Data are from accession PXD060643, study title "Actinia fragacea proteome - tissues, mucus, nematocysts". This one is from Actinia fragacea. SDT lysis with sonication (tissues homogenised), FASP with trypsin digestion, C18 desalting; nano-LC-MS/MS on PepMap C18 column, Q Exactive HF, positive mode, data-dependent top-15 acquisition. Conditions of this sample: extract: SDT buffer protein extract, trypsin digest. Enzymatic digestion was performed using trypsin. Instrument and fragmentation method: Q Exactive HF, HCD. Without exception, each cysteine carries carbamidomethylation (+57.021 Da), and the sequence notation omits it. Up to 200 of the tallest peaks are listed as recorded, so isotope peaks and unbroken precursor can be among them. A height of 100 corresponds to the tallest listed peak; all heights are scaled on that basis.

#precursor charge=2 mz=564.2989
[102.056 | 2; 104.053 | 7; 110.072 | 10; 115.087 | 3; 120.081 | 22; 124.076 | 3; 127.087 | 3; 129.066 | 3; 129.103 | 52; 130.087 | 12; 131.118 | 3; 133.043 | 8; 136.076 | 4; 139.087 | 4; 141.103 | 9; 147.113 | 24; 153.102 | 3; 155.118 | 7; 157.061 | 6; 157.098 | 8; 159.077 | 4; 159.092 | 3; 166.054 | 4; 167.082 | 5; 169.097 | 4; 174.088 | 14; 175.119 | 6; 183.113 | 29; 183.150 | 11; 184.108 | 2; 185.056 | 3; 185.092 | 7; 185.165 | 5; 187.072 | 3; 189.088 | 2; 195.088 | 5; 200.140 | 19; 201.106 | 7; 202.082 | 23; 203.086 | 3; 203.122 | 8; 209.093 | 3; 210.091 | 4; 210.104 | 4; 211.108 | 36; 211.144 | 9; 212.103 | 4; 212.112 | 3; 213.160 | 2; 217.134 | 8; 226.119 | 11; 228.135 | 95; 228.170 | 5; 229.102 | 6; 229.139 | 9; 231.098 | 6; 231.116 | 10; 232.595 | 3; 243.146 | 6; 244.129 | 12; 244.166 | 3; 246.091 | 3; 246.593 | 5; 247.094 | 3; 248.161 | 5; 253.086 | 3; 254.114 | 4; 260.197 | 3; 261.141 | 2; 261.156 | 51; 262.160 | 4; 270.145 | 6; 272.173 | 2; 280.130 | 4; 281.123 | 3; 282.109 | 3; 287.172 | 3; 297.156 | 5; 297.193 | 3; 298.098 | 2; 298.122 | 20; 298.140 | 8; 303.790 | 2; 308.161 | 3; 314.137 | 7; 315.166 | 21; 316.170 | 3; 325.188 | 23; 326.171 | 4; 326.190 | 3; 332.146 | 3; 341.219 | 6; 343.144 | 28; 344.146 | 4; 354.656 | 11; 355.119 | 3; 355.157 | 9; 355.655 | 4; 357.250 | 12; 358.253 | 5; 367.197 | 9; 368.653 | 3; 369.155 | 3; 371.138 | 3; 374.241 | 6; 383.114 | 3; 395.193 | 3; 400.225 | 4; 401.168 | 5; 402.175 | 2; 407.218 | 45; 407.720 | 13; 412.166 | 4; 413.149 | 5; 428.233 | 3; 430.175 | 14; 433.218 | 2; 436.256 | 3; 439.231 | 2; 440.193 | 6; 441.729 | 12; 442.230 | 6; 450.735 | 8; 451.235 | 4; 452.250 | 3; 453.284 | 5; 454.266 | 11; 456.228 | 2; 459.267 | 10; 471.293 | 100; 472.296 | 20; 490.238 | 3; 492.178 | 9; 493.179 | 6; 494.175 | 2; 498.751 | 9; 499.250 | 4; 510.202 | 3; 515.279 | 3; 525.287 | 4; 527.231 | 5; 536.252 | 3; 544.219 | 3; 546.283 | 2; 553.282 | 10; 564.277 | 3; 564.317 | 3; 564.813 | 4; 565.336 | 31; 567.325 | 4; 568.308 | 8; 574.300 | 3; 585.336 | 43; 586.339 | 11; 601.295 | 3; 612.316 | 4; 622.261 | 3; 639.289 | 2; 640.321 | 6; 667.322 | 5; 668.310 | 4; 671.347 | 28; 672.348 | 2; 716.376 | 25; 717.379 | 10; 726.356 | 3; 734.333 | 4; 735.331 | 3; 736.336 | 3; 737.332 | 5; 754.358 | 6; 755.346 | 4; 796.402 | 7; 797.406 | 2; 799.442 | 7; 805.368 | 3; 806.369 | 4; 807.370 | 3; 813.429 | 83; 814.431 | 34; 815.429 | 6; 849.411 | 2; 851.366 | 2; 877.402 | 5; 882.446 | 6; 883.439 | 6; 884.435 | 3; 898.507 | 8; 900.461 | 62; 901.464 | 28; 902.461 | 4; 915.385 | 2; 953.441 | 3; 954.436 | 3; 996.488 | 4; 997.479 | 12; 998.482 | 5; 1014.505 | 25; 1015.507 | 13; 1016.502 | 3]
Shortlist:
* INSPMNPINK 0.99
Elemental formula: C48H82N14O15S | Calculated mass: 1126.5805 Da | Error: +2.5 ppm | Intensity explained: 66% | Bond coverage: 9 of 9 | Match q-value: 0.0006 | Source protein: Endothelin-converting enzyme 1-like isoform X1 (LOC116293597, A0A6P8HWF2) | Protein positions: 515-524 | Precursor neutral mass: 1126.583 Da | Order not fixed by the main ion series: none
Explained peaks: 104.053 immonium M, 129.103 y(1)-H2O, 130.087 y(1)-NH3, 147.113 y(1), 157.098 internal-SP-CO, 167.082 internal-SP-H2O, 174.088 internal-NS-CO, 183.150 internal-PI-CO, 184.108 internal-NP-CO, 185.092 internal-SP, 200.140 a(2), 201.106 internal-PM-CO, 202.082 internal-NS, 203.086 internal-NS isotope, 211.108 b(2)-NH3, 211.144 internal-PI, 212.103 internal-NP, 212.112 b(2)-NH3 isotope, 228.135 b(2), 229.102 internal-PM, 229.139 b(2) isotope, 243.146 y(2)-H2O, 244.129 y(2)-NH3, 246.091 internal-MN, 261.156 y(2), 262.160 y(2) isotope, 287.172 a(3), 297.156 b(3)-H2O, 298.140 b(3)-NH3, 315.166 b(3), 316.170 b(3) isotope, 325.188 internal-NPI, 326.190 internal-NPI isotope, 343.144 internal-PMN, 344.146 internal-PMN isotope, 374.241 y(3), 395.193 b(4)-NH3, 407.218 y(7) 2+, 407.720 y(7) 2+ isotope, 430.175 internal-NSPM, 439.231 internal-NPIN, 440.193 internal-PMNP, 441.729 y(8)-H2O 2+, 442.230 y(8)-H2O 2+ isotope, 450.735 y(8) 2+, 451.235 y(8) 2+ isotope, 453.284 y(4)-H2O, 454.266 y(4)-NH3, 456.228 internal-MNPI, 471.293 y(4), 472.296 y(4) isotope, 498.751 y(9)-H2O 2+, 499.250 y(9)-H2O 2+ isotope, 553.282 internal-PMNPI, 568.308 y(5)-NH3, 585.336 y(5), 586.339 y(5) isotope, 639.289 b(6)-H2O, 667.322 internal-PMNPIN, 716.376 y(6), 717.379 y(6) isotope, 726.356 a(7), 737.332 b(7)-NH3, 754.358 b(7), 796.402 y(7)-NH3, 797.406 y(7)-NH3 isotope, 813.429 y(7), 814.431 y(7) isotope, 815.429 y(7) 2nd isotope, 882.446 y(8)-H2O, 883.439 y(8)-NH3, 884.435 y(8)-NH3 isotope, 900.461 y(8), 901.464 y(8) isotope, 902.461 y(8) 2nd isotope, 996.488 y(9)-H2O, 997.479 y(9)-NH3, 998.482 y(9)-NH3 isotope, 1014.505 y(9), 1015.507 y(9) isotope, 1016.502 y(9) 2nd isotope
Probable second peptide in the scan: HGHCPFFACGCPLK (3+, m/z 563.25): 195.088 b(2), 260.197 y(2), 332.146 b(3), 357.250 y(3), 492.178 b(4), 574.300 y(5), 734.333 y(6), 805.368 y(7)